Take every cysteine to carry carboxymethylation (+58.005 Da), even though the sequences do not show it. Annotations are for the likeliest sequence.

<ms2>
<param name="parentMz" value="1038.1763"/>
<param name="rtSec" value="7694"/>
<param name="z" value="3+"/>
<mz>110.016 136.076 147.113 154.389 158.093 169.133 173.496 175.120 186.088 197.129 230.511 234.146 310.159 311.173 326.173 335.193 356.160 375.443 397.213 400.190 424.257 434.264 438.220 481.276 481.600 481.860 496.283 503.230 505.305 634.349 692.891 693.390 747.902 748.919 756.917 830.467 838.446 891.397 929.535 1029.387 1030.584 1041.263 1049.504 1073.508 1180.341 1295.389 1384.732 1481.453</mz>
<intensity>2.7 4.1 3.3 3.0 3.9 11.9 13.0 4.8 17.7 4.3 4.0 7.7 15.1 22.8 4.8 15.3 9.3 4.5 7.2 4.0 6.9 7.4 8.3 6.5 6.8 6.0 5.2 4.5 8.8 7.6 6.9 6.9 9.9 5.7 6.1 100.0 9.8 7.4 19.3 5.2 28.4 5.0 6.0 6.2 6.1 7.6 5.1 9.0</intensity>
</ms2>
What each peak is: 147.113 is y1+ +K | 234.146 is y2+ +S | 335.193 is y3+ +T | 434.264 is y4+ +V | 505.305 is y5+ +A | 634.349 is y6+ +E | 830.467 is y8+ +PV | 929.535 is y9+ +V | 1030.584 is y10+ +T | 1384.732 is y11+ +K(bio) | 692.891 is y11++ | 756.917 is y12++ +Q | 838.446 is y13++ +Y | 186.088 is b2+ +NA | 747.902 is y12-H2O++ | 356.160 is b4-H2O+ | 503.230 is b5-H2O+ | 158.093 is a2+ | 169.133 is VP-CO internal | 197.129 is VP internal | 326.173 is PVE internal | 397.213 is PVEA internal | 496.283 is PVEAV internal | 136.076 is Imm-Y | 693.390 is y11++ 13C
Interpretation: NASTFEDVTQVSSAYQK(bio)TVPVEAVTSK (confidence 85%) / something else (confidence 15%)
Formula: C135H214N34O48S
Monoisotopic mass: 3111.5070 Da
Precursor error: +0.0 ppm
Share of listed intensity explained: 65%
Bonds covered: 13 of 26
Protein match: Src substrate cortactin (CTTN, Q14247)
Location: 320-346
Protein's organism: Homo sapiens
Observed mass: 3111.507 Da
Residues the ladder does not order: N1-A2, S3-A14, P20-V21

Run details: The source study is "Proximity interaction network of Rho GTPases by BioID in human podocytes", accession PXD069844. The biological material was derived from Homo sapiens. Sample details: material: immortalized podocytes, streptavidin pulldown; treatment: BioID bait Rac1; genotype: wild type. The protease here was trypsin. These spectra were measured on Orbitrap Fusion.